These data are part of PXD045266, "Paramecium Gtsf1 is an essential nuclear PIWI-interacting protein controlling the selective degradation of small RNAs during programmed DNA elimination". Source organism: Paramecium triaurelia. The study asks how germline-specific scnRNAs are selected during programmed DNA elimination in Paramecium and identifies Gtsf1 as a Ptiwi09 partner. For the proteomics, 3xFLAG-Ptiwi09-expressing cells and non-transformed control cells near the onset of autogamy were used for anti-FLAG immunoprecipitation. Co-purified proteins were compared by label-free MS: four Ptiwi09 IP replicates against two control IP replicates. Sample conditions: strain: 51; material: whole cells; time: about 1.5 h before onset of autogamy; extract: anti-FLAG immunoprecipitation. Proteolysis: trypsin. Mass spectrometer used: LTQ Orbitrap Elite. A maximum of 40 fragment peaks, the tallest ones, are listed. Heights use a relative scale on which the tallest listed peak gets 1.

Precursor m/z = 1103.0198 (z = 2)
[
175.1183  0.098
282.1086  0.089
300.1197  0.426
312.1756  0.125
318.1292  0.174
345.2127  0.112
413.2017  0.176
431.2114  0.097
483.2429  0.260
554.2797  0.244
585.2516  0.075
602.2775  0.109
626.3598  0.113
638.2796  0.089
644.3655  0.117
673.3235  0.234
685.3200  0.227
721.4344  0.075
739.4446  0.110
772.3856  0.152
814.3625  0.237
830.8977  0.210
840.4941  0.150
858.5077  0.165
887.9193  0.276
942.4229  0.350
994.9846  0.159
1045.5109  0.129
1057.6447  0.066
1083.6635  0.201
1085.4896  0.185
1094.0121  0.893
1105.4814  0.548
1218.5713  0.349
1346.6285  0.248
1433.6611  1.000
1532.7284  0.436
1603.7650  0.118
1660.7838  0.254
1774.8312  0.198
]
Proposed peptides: {"DTTLNGAVSQLYQEMAGNHR": 0.99}
Modifications: none; Calculated monoisotopic mass: 2204.0280 Da; Precursor error: -1.4 ppm; Bonds covered: 18 of 19; Neutral mass: 2204.025 Da; Order not shown by the fragments: G17-N18
Fragment ions: 175.1183 -> y1, 312.1756 -> y2, 483.2429 -> y4, 554.2797 -> y5, 685.3200 -> y6, 814.3625 -> y7, 942.4229 -> y8, 1105.4814 -> y9, 1218.5713 -> y10, 1346.6285 -> y11, 1433.6611 -> y12, 1532.7284 -> y13, 1603.7650 -> y14, 1660.7838 -> y15, 830.8977 -> y15^2+, 1774.8312 -> y16, 887.9193 -> y16^2+, 994.9846 -> y18^2+, 1045.5109 -> y19^2+, 318.1292 -> b3, 431.2114 -> b4, 602.2775 -> b6, 772.3856 -> b8, 300.1197 -> b3-H2O, 413.2017 -> b4-H2O, 585.2516 -> b6-NH3, 1094.0121 -> p-H2O^2+